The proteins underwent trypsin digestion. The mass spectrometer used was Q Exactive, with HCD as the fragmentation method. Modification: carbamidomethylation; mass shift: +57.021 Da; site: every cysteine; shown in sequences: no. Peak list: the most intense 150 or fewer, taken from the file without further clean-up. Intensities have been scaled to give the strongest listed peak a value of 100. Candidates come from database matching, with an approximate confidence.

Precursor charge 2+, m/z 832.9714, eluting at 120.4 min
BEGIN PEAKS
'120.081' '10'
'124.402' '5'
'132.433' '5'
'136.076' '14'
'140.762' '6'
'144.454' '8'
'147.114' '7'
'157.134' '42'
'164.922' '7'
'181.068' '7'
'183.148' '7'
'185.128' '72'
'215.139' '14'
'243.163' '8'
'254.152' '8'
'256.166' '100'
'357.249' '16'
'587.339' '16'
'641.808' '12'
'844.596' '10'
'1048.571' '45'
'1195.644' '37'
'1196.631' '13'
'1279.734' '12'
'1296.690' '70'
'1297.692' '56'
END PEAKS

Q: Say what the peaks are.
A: 120.081 [F immonium], 147.114 [y1], 157.134 [a2], 185.128 [b2], 215.139 [internal-IT], 256.166 [b3], 357.249 [y3], 587.339 [y5], 1048.571 [y9], 1195.644 [y10], 1296.690 [y11], 1297.692 [y11 isotope]

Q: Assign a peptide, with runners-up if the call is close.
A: ALAITFTNFVTEPLK, almost certain

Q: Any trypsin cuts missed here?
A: Missed sites: 0.

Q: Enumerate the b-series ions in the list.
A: b2 and b3.

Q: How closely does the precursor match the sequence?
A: The expected m/z is 832.9665, making the error +5.8 ppm.

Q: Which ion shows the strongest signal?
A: Ion: b3. m/z: 256.166. Corresponds to the first 3 residues (ALA), charge 1+.